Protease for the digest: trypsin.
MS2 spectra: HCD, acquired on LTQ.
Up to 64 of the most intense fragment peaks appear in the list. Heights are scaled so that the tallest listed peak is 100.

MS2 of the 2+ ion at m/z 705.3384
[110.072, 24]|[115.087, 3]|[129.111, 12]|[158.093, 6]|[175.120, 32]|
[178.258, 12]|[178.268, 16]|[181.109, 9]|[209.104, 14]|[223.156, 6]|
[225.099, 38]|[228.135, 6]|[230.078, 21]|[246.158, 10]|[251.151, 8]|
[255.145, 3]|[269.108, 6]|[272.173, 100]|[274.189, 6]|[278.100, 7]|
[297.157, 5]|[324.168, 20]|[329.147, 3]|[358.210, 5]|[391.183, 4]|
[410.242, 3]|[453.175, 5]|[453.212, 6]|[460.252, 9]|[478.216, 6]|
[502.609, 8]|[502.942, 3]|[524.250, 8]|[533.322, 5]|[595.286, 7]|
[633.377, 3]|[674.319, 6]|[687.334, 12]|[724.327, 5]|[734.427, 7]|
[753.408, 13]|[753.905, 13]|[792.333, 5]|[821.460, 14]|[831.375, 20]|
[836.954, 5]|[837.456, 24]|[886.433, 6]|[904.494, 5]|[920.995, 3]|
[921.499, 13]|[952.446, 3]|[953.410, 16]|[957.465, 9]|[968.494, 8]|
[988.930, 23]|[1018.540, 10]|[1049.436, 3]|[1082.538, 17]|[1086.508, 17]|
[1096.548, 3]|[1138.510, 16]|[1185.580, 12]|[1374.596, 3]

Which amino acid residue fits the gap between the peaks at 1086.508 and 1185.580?
Delta = 99.072; match: valine (V) (residue mass 99.068).

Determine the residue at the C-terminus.
Arginine, symbol R.

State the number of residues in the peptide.
13 residues in total.

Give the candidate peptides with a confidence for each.
SHVEAAELDADPR
Confidence in the match: almost certain, 99%
Next best: nothing close

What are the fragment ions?
y1 (175.120), y2 (272.173), y8 (886.433), y9 (957.465), y10 (1086.508), y11 (1185.580), b2 (225.099), b3 (324.168), b4 (453.212), b5 (524.250), b6 (595.286), b7 (724.327), b9 (952.446), b11 (1138.510), y1-NH3 (158.093), y2-NH3 (255.145), Imm-H (110.072)